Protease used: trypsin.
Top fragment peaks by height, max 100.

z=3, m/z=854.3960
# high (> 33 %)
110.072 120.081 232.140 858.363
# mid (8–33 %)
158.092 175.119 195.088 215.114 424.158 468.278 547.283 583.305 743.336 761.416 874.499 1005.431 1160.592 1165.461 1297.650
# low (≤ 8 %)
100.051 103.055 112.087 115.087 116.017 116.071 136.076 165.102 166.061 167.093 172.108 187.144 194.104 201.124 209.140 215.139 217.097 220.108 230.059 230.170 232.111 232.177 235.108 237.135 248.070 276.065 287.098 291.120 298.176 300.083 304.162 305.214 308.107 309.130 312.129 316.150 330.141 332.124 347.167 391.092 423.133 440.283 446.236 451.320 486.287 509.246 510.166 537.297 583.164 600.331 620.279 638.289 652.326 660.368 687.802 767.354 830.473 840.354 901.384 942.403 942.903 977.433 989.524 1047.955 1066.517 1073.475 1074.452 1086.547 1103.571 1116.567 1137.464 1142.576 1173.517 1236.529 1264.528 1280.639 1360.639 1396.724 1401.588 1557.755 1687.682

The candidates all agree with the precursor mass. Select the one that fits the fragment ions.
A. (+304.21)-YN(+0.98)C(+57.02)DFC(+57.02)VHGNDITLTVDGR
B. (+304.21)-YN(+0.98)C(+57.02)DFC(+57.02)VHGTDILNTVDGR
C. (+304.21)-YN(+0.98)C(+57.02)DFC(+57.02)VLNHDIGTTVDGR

Option: A; peptide: (+304.21)-YN(+0.98)C(+57.02)DFC(+57.02)VHGNDITLTVDGR. The matched b and y ions number 22 for A, 17 for B and 14 for C.

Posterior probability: 0.99
Fragment matches: 232.140 -> y2, 110.072 -> imm H, 120.081 -> imm F, 858.363 -> b4, 1160.592 -> y11, 583.305 -> b2, 468.278 -> b1, 1297.650 -> y12, 874.499 -> y8, 761.416 -> y7, 1005.431 -> b5, 424.158 -> internal HGND, 1165.461 -> b6, 195.088 -> internal HG, 175.119 -> y1, 743.336 -> b3, 158.092 -> y1-NH3, 547.283 -> y5, 215.114 -> y2-NH3, 305.214 -> cleaved tag, 347.167 -> y3, 1264.528 -> b7, 1103.571 -> y10, 440.283 -> a1, 660.368 -> y6, 1137.464 -> a6, 391.092 -> internal N(+0.98)C(+57.02)D, 989.524 -> y9, 1687.682 -> b11, 330.141 -> y3-NH3, 112.087 -> imm R-NH3, 423.133 -> internal C(+57.02)DF, 977.433 -> a5, 276.065 -> internal N(+0.98)C(+57.02), 446.236 -> y4, 136.076 -> imm Y, 237.135 -> internal VH, 942.903 -> b13-NH3++, 167.093 -> internal HG-CO, 215.139 -> internal IT, 1142.576 -> y11-H2O, 1401.588 -> b8, 309.130 -> internal HGN, 209.140 -> internal VH-CO, 1236.529 -> a7, 287.098 -> internal GND, 308.107 -> internal FC(+57.02), 1086.547 -> y10-NH3, 187.144 -> internal IT-CO, 316.150 -> internal TVD, 1396.724 -> y13, 583.164 -> internal C(+57.02)DFC(+57.02), 201.124 -> internal TV, 942.403 -> b13-H2O++, 248.070 -> internal N(+0.98)C(+57.02)-CO, 840.354 -> b4-H2O